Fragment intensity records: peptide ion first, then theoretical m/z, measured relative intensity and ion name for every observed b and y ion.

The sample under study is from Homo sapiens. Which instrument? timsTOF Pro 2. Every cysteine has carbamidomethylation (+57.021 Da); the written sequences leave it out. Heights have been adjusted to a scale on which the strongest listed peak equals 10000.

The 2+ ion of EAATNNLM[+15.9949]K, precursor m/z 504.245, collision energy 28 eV
[294.148, 5747] <y2>,
[407.232, 2759] <y3>,
[521.275, 6782] <y4>,
[601.258, 4023] <b6>,
[635.318, 4712] <y5>,
[736.366, 10000] <y6>,
[807.403, 2644] <y7>,
[878.440, 1265] <y8>

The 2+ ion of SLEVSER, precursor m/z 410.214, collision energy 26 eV
[201.123, 1327] <b2>,
[304.162, 1605] <y2>,
[330.166, 895] <b3>,
[391.194, 2346] <y3>,
[490.262, 3889] <y4>,
[619.305, 10000] <y5>,
[732.389, 1142] <y6>

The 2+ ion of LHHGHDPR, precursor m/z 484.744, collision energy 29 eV
[251.150, 1200] <b2>,
[272.172, 10000] <y2>,
[388.209, 2549] <b3>,
[445.231, 2250] <b4>,
[524.258, 2300] <y4>,
[581.279, 550] <y5>,
[582.290, 1750] <b5>,
[697.316, 2749] <b6>,
[718.338, 3601] <y6>

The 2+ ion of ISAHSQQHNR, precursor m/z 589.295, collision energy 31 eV
[289.162, 6494] <y2>,
[409.219, 3896] <b4>,
[426.221, 5972] <y3>,
[496.251, 9092] <b5>,
[554.279, 3118] <y4>,
[624.310, 2727] <b6>,
[682.338, 6753] <y5>,
[769.370, 10000] <y6>,
[906.429, 2856] <y7>,
[977.466, 1299] <y8>,
[1003.470, 2986] <b9>,
[1064.498, 5972] <y9>